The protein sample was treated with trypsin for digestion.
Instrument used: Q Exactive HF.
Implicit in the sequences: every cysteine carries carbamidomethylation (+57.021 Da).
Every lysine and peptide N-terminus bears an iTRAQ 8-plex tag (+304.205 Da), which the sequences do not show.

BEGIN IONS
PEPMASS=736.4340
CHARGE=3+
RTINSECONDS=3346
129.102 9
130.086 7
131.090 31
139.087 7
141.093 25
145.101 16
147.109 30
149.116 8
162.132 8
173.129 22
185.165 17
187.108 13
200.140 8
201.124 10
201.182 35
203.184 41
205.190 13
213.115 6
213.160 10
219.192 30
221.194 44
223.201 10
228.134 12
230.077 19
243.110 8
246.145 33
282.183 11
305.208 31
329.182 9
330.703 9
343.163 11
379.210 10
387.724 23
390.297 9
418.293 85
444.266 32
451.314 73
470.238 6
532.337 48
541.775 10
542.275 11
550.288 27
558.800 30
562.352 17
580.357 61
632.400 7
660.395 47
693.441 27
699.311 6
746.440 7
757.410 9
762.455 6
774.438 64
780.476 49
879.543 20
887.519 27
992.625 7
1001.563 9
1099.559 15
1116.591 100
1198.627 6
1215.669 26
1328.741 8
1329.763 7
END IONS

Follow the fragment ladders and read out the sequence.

Converting the precursor at m/z 736.4340 (3+) to neutral mass gives 2206.280 Da.

y ions read from the C-terminal end; the starting point is water plus a proton (19.018):
y1 451.314: +432.296 = K(+304.21)
y2 580.357: +129.043 = E
y3 693.441: +113.084 = L/I
y4 780.476: +87.035 = S
y5 879.543: +99.067 = V
y6 992.625: +113.082 = L/I
Remainder from the last y ion to MH+: 1214.66 = a gap that this step does not resolve

The b ions, taken from the N-terminus, build up from a proton (1.007):
b1 418.293: +417.286 = L/I with the terminal +304.21
b2 532.337: +114.044 = N
b3 660.395: +128.058 = Q
b4 774.438: +114.043 = N
b5 887.519: +113.081 = L/I
b6 1001.563: +114.044 = N
b7 1116.591: +115.028 = D
b8 1215.669: +99.078 = V
b9 1328.741: +113.072 = L/I

The matched sequence, LNQNLNDVLVSLEK, has a theoretical mass of 2206.278 Da. Telling L from I takes more than these masses.

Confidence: 0.99
Labelled peaks:
- b7+, 1116.591
- b1+, 418.293
- y1+, 451.314
- b4+, 774.438
- y2+, 580.357
- y4+, 780.476
- b2+, 532.337
- b3+, 660.395
- y3+, 693.441
- b5+, 887.519
- b8+, 1215.669
- internal-SL-CO, 173.129
- y5+, 879.543
- internal-ND, 230.077
- y2-H2O+, 562.352
- internal-VL-CO, 185.165
- b7-NH3+, 1099.559
- internal-VS, 187.108
- internal-NL, 228.134
- internal-SL, 201.124
- internal-VL, 213.160
- b6+, 1001.563
- b4-NH3+, 757.410
- a1+, 390.297
- b9+, 1328.741
- internal-NL-CO, 200.140
- internal-NQ, 243.110
- y6+, 992.625
- a3+, 632.400
- a4+, 746.440
- b8-NH3+, 1198.627
- y4-H2O+, 762.455